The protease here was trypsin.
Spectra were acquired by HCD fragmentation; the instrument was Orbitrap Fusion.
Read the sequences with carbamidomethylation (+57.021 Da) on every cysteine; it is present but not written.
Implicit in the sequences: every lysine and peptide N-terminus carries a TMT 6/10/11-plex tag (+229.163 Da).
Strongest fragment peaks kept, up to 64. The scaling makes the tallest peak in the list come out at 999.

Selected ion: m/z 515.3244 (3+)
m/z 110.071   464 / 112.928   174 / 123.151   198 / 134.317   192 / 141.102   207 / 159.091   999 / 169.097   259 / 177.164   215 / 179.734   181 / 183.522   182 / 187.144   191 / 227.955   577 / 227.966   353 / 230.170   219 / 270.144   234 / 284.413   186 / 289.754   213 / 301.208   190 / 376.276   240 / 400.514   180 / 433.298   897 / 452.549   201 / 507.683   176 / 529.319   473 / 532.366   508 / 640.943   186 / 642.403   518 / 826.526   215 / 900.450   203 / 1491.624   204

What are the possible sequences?
1. AVEILAWVGK [very high]

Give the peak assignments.
159.09	imm W
230.17	whole tag
301.21	b1
376.28	y1
433.30	y2
529.32	b3
532.37	y3
642.40	b4
826.53	b6

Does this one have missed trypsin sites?
No missed sites.